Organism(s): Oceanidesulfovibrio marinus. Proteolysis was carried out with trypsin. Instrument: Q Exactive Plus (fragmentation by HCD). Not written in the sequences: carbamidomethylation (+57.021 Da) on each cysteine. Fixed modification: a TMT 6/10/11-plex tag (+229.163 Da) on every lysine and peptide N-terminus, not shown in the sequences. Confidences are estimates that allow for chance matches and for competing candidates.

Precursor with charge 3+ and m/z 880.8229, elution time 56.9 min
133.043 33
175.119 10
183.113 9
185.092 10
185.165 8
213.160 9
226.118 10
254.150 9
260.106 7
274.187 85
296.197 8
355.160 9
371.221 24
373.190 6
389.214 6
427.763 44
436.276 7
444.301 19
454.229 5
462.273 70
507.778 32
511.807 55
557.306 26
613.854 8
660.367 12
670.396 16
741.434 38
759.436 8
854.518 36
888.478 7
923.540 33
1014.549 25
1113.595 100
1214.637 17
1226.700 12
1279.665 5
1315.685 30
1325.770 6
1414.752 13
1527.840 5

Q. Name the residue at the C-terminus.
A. Arginine (R).

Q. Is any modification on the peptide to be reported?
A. No modifications to list.

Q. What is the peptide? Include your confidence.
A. TIPEALCVIVTTPQEVSLADVR
Conf.: 99%
Alternative assignments: none close

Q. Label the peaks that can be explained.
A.
133.043,C(cam) immonium
175.119,y1
185.165,internal VI-28
213.160,internal VI
226.118,internal PQ
260.106,internal CV
274.187,y2
355.160,internal PQE
371.221,y7-18^2+
373.190,internal LCV
389.214,y3
444.301,b2
454.229,internal PQEV
660.367,y6
670.396,b4
741.434,b5
759.436,y7
854.518,b6
888.478,y8
1014.549,b7
1214.637,y11
1226.700,b9
1315.685,y12
1325.770,b10
1414.752,y13

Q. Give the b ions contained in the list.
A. b2, b4, b5, b6, b7, b9 and b10.

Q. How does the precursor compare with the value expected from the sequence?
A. Referenced to the computed m/z of 880.8208, the error is +2.3 ppm.

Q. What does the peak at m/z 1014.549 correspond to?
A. The signal at m/z 1014.549 is annotated b7: the first 7 residues (TIPEALC), charge 1+.